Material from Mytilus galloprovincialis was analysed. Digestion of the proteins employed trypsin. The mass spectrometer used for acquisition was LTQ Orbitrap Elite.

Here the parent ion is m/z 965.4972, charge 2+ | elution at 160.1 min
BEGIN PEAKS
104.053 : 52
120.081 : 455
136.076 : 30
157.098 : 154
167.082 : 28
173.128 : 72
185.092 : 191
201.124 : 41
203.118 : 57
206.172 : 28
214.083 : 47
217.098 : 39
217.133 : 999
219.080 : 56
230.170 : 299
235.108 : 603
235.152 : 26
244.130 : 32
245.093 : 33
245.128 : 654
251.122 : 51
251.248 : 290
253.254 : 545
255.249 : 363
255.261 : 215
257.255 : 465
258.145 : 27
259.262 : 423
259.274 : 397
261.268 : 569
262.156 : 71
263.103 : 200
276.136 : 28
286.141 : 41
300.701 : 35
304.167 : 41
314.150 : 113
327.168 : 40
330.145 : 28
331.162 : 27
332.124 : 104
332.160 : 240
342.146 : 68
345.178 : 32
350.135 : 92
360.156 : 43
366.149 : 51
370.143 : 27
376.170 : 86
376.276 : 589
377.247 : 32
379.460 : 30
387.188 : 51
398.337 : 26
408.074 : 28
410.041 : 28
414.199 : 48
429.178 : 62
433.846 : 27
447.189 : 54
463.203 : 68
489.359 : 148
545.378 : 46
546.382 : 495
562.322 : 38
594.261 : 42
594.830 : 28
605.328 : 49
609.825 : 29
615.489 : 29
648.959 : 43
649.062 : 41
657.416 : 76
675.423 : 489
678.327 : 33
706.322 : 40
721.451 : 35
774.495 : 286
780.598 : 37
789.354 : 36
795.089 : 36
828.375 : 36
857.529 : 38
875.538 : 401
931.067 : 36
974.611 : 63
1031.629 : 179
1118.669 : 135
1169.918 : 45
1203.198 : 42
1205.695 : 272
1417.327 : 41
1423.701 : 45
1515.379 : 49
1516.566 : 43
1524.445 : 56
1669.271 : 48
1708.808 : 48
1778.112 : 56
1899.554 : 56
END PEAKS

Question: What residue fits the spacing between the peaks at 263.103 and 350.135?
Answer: The residue matching the gap of 87.032 is serine (S), residue mass 87.032.

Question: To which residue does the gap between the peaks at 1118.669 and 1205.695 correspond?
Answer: Gap of 87.026 observed, consistent with residue mass 87.032 for serine (S).

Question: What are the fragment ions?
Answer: 104.05 -> imm(M); 120.08 -> imm(F); 230.17 -> cleaved tag; 235.11 -> a2; 244.13 -> internal-SGV; 245.09 -> b2-H2O; 258.15 -> internal-GVT; 263.10 -> b2; 286.14 -> internal-VEG; 314.15 -> internal-FSP-H2O; 331.16 -> internal-SSGV; 332.12 -> b3-H2O; 332.16 -> internal-FSP; 345.18 -> internal-SGVT; 350.14 -> b3; 366.15 -> internal-FMS; 376.17 -> internal-PFM; 376.28 -> y1; 387.19 -> internal-TVEG; 429.18 -> b4-H2O; 447.19 -> b4; 463.20 -> internal-SPFM; 489.36 -> y2; 546.38 -> y3; 594.26 -> b5; 594.83 -> y10-NH3 2+; 657.42 -> y4-H2O; 675.42 -> y4; 774.50 -> y5; 857.53 -> y6-H2O; 875.54 -> y6; 974.61 -> y7; 1031.63 -> y8; 1118.67 -> y9; 1205.70 -> y10

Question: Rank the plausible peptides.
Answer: DFSPFMSSGVTVEGIK[TMT6plex]
Estimated probability: 99%

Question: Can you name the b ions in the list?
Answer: b2, b3, b4 and b5.